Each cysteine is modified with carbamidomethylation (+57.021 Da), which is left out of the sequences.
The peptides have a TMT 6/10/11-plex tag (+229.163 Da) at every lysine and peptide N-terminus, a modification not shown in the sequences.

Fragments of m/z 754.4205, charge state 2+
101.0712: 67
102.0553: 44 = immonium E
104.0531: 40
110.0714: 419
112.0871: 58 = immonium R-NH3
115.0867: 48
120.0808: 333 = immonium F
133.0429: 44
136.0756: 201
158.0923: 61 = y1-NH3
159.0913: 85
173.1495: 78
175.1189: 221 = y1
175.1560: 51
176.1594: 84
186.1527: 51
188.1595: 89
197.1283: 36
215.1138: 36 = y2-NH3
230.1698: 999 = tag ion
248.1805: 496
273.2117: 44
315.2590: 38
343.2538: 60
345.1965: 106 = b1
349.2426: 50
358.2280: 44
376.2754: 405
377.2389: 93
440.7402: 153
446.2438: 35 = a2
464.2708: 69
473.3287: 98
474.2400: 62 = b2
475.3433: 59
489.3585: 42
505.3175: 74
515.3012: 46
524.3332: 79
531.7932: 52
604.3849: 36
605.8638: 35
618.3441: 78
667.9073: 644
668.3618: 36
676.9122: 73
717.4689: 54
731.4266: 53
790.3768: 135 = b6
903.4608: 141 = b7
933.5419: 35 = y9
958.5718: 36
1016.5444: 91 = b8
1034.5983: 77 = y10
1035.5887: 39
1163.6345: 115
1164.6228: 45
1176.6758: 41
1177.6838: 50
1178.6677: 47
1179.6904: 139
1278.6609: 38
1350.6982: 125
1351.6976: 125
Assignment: DETSGALLFIGR
Posterior probability: 0.99
PTMs: only the fixed ones
Theoretical neutral mass: 1506.8245 Da
Error: +1.3 ppm
Bonds covered: 7 of 11
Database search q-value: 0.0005
Protein: Serpin domain-containing protein (serpinf1, A0A669CE11)
Position in protein: 405-416
Observed mass: 1506.826 Da

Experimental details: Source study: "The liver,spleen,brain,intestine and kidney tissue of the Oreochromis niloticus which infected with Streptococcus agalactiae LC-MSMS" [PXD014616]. Taxon: Oreochromis niloticus niloticus. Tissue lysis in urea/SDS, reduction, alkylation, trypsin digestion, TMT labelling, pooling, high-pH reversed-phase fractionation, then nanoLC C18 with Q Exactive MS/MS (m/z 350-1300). Recorded for this sample: fraction: 10. Digestion: trypsin. Fragmentation by HCD; spectra measured on Q Exactive.